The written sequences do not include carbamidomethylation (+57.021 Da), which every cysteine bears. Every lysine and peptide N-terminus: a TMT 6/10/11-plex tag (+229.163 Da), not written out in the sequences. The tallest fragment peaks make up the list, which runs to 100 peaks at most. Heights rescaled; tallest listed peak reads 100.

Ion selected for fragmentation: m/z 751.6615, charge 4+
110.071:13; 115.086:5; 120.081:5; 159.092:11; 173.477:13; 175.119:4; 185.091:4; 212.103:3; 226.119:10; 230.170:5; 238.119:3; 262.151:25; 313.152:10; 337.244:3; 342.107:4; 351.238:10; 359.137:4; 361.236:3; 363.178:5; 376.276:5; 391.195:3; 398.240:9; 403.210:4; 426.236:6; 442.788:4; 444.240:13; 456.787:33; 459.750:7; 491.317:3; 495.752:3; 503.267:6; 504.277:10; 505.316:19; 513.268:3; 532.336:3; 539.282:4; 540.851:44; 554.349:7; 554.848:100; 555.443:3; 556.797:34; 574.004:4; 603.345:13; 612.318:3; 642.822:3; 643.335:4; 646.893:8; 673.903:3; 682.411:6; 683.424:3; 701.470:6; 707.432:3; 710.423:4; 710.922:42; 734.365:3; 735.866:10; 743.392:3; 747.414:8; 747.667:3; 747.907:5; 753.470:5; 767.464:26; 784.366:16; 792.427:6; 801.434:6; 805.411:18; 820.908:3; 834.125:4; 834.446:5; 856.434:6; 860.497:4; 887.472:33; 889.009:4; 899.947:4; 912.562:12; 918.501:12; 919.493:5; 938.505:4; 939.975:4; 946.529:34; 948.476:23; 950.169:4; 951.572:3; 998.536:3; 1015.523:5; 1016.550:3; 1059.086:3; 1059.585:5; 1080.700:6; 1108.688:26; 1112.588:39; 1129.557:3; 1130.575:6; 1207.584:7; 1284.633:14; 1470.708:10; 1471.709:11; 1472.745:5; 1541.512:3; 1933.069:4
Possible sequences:
1) NKPNPVPSAGIWGDPQHFVLESR	99%
Cleavages seen: 19 of 22
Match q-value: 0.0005
Protein: Fibrocystin-L (CHLRE_07g340450v5, A0A2K3DKH4)
Residues: 3927-3949
Species: Chlamydomonas reinhardtii
Precursor neutral mass: 3002.617 Da
Order not shown by the fragments: N1-K2, P3-N4, H17-F18
Marked peaks: b6 2+ (554.848); b10 2+ (710.922); y9 (1112.588); b14 2+ (946.529); y9 2+ (556.797); b4 2+ (456.787); y7 (887.472); b11 2+ (767.464); b6 (1108.688); y2 (262.151); y17 2+ (948.476); b5 2+ (505.316); y11 (1284.633); y5 (603.345); immonium H (110.071); y7 2+ (444.240); b4 (912.562); immonium W (159.092); y12 iso1 (1471.709); y4 (504.277); b2 2+ (351.238); int PSAG (313.152); int PQ (226.119); y12 2+ (735.866); y12 (1470.708); b8 2+ (646.893); precursor-NH3 4+ (747.414); b2 (701.470); b9 2+ (682.411); int PSAGI (426.236); a6 (1080.700); y15 2+ (856.434); immonium F (120.081); tag ion (230.170); y8 (1015.523); b16 2+ iso1 (1059.585); int PQH (363.178); int WGD (359.137); b13 2+ (889.009); b12 2+ (860.497); b19 3+ (834.125); y16 2+ (899.947); int PS (185.091); y17-NH3 2+ (939.975); y1 (175.119); y14 2+ (820.908); int PSAGIW (612.318); b16 2+ (1059.086); b9-NH3 2+ (673.903); y3 (391.195); y11 2+ (642.822); precursor-NH3 4+ iso1 (747.667); int PN (212.103)

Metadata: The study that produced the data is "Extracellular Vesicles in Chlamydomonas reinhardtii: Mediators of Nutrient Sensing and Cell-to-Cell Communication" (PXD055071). Source organism: Chlamydomonas reinhardtii. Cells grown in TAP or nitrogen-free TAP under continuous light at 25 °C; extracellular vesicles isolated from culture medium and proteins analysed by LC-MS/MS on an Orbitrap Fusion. The sample: material: extracellular vesicles from culture medium. The protein sample was treated with trypsin for digestion. Mass spectrometer: Orbitrap Fusion. Fragmentation method: HCD.